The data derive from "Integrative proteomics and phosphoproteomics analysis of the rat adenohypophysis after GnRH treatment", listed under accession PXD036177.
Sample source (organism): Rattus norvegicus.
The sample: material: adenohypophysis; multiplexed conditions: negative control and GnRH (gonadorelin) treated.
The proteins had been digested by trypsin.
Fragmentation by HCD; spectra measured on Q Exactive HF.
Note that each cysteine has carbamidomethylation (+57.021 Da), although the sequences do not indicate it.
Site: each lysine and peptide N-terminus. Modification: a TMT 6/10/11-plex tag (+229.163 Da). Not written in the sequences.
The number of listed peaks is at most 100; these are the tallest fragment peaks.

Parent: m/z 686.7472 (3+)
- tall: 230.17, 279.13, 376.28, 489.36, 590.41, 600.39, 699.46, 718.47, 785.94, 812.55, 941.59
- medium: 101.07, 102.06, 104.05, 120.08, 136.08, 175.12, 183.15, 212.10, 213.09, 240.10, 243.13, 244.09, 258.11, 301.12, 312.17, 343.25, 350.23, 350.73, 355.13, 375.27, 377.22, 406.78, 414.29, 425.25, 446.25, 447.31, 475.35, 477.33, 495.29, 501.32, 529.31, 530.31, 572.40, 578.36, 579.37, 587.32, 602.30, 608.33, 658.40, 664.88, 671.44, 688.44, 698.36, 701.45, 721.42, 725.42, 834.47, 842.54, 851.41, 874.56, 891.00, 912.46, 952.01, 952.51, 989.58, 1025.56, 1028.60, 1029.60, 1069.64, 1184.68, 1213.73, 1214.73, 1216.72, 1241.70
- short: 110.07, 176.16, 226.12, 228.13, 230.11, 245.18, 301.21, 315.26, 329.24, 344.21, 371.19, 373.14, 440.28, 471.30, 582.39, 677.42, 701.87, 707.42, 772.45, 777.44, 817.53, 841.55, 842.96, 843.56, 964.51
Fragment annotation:
- y1 +K, 376.28
- y2 +L, 489.36
- y2 2+, 245.18
- y3 +T, 590.41
- y4 +Q, 718.47
- y5 +V, 817.53
- y6 +G, 874.56
- y7 +D, 989.58
- b1 +A, 301.21
- b2 +L, 414.29
- b3 +S, 501.32
- b4 +V, 600.39
- b5 +V, 699.46
- b6 +L, 812.55
- b7 +E, 941.59
- b8 +Q, 1069.64
- b9 +D, 1184.68
- b10 +G, 1241.70
- y3-H2O, 572.40
- y4-H2O 2+, 350.73
- b4-H2O, 582.39
- int(QT-H2O), 212.10
- int(VQ), 228.13
- int(QT), 230.11
- int(EQ-H2O), 240.10
- int(LE), 243.13
- int(QD), 244.09
- int(EQ), 258.11
- int(QDG), 301.12
- int(EQD-H2O), 355.13
- int(LEQ), 371.19
- int(EQD), 373.14
- immonium Q, 101.07
- immonium E, 102.06
- whole tag, 230.17
Candidate: ALSVVLEQDGVQTLK
Estimated probability: 99%
Modified residues: only the fixed ones
Formula: C86[13C]8H162N20[15N]2O28
Mass error: +2.9 ppm
Residues the ladder does not order: none